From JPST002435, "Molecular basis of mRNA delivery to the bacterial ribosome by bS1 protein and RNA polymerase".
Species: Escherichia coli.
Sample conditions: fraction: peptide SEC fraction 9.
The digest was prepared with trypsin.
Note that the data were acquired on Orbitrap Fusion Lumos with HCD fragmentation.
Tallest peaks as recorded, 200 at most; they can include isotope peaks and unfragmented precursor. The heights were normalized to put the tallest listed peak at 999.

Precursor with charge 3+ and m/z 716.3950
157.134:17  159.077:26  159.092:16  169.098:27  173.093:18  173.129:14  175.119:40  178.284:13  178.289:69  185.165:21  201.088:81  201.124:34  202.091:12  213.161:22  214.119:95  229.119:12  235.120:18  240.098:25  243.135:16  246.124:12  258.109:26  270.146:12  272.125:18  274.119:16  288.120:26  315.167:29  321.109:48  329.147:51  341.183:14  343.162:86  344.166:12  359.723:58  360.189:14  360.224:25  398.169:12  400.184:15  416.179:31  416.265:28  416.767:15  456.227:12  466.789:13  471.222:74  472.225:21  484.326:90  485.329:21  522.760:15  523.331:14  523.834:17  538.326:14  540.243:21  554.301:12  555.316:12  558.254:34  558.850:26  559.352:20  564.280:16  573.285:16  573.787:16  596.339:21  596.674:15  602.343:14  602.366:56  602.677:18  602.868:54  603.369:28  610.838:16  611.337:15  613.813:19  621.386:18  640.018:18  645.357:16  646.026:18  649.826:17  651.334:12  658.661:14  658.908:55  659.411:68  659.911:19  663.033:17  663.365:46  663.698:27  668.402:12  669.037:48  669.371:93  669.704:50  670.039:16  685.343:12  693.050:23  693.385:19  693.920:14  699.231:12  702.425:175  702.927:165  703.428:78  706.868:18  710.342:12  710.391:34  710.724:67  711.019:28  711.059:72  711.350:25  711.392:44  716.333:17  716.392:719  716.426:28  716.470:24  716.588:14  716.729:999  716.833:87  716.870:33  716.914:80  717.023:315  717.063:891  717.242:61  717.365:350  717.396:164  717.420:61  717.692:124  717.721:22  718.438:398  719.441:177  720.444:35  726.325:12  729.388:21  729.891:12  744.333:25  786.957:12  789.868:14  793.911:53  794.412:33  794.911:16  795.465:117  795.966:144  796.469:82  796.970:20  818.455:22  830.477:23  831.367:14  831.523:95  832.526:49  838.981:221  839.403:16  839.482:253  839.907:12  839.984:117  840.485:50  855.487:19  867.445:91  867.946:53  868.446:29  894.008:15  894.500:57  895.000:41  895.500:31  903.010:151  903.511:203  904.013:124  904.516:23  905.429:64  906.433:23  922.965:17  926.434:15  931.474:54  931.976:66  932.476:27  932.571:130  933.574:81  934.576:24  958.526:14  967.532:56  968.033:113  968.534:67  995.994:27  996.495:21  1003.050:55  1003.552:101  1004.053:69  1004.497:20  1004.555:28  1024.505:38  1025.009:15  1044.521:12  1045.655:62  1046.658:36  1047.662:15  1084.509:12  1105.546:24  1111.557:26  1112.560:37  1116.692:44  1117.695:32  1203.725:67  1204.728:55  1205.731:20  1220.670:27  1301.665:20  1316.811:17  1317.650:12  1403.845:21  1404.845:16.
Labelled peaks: 159.08: internal SA, 159.09: Imm-W, 173.09: internal AE-CO, 173.13: internal SL-CO, 175.12: y1, 185.17: internal LV-CO, 201.09: internal AE, 201.12: internal SL, 202.09: internal AE 13C, 213.16: internal LV, 214.12: b3, 235.12: internal PH, 240.10: internal EQ-H2O, 246.12: internal SW-CO, 258.11: internal EQ, 272.13: internal AAE, 274.12: internal SW, 315.17: a4, 329.15: internal AEQ, 343.16: b4, 344.17: b4 13C, 359.72: y6++, 360.22: y6++ 13C, 400.18: internal AAEQ, 416.18: internal AEQS, 416.27: y7++, 416.77: y7++ 13C, 466.79: y8++, 471.22: b5, 472.23: b5 13C, 484.33: y4, 485.33: y4 13C, 523.33: y9++, 523.83: y9++ 13C, 540.24: b6-H2O, 558.25: b6, 558.85: y10++, 559.35: y10++ 13C, 602.37: y11++, 602.87: y11++ 13C, 603.37: y11++ 13C2, 621.39: y5, 645.36: y17+++, 658.91: y12++, 659.41: y12++ 13C, 659.91: y12++ 13C2, 669.04: y18+++, 669.37: y18+++ 13C, 669.70: y18+++ 13C2, 670.04: y18+++ 13C3, 702.43: y13++, 702.93: y13++ 13C, 703.43: y13++ 13C2, 710.39: precursor-H2O+++, 710.72: precursor-NH3+++, 711.06: precursor-NH3+++ 13C, 711.39: precursor-NH3+++ 13C2, 716.39: precursor+++, 718.44: y6, 719.44: y6 13C, 720.44: y6 13C2, 726.33: b7-H2O, 744.33: b7, 786.96: y14-NH3++, 795.47: y14++, 795.97: y14++ 13C, 796.47: y14++ 13C2, 796.97: y14++ 13C3, 831.37: b8, 831.52: y7, 832.53: y7 13C, 838.98: y15++, 839.48: y15++ 13C, 839.98: y15++ 13C2, 840.49: y15++ 13C3, 894.01: y16-H2O++, 894.50: y16-NH3++, 895.00: y16-NH3++ 13C, 895.50: y16-NH3++ 13C2, 903.01: y16++, 903.51: y16++ 13C, 904.01: y16++ 13C2, 904.52: y16++ 13C3, 926.43: b9-H2O, 932.57: y8, 933.57: y8 13C, 934.58: y8 13C2, 958.53: y17-H2O++, 967.53: y17++, 968.03: y17++ 13C, 968.53: y17++ 13C2, 1003.05: y18++, 1003.55: y18++ 13C, 1004.05: y18++ 13C2, 1004.56: y18++ 13C3, 1045.66: y9, 1046.66: y9 13C, 1047.66: y9 13C2, 1084.51: b11-H2O, 1116.69: y10, 1117.70: y10 13C, 1203.73: y11, 1204.73: y11 13C, 1205.73: y11 13C2, 1316.81: y12, 1403.85: y13, 1404.85: y13 13C
Putative IDs:
  AAAEQSWSLSALTLPHPLVR (firm)
Calculated monoisotopic mass: 2146.1535 Da
Mass error: +4.5 ppm
Cleavages seen: 16 of 19
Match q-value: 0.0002
Protein match: Ribosomal RNA large subunit methyltransferase H (rlmH, P0A8J0)
Stretches of unproven order: P17-V19